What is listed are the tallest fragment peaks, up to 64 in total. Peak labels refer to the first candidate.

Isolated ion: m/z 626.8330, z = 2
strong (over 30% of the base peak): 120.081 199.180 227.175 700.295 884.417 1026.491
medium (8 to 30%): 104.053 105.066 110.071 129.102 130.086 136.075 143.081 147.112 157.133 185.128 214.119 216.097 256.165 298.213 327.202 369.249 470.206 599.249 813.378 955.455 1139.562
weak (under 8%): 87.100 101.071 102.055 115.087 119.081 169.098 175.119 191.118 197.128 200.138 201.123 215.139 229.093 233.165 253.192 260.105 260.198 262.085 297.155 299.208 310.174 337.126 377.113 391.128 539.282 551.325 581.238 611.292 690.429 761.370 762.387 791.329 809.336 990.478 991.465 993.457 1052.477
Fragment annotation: {"y1 +K": 147.112, "y2 +Y": 310.174, "y3 +C[Carbamidomethyl]": 470.206, "y4 +E": 599.249, "y5 +T": 700.295, "y6 +L": 813.378, "y7 +A": 884.417, "y8 +A": 955.455, "y9 +A": 1026.491, "b2 +IL": 227.175, "b3 +A": 298.213, "b4 +A": 369.249, "y1-H2O": 129.102, "y1-NH3": 130.086, "y4-H2O": 581.238, "a2": 199.180, "int. AA-CO": 115.087, "int. AA": 143.081, "int. LA-CO": 157.133, "int. LA": 185.128, "int. LT-H2O": 197.128, "int. AAA": 214.119, "int. LT": 215.139, "int. LAA": 256.165, "int. LAAA": 327.202, "int. TEC[Carbamidomethyl]": 391.128, "immonium E": 102.055, "immonium Y": 136.075}
Match: ILAAALTEC[Carbamidomethyl]YK [0.99]
Mods: carbamidomethylation on C9 | Formula: C56H93N13O17S | Calculated monoisotopic mass: 1251.6533 Da | Error: -1.5 ppm | Intensity explained: 77% | Bond coverage: 9 of 10 | Order not shown by the fragments: none

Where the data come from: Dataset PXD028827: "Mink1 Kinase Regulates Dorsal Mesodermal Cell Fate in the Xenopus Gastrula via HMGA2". Sample origin: Xenopus tropicalis. Experimental condition: material: whole embryo lysate, soluble fraction; genotype: mink1 crispant; treatment: Cas9 with mink1 sgRNA injection; time: stage 11.5. Spectrometer: LTQ Orbitrap Elite.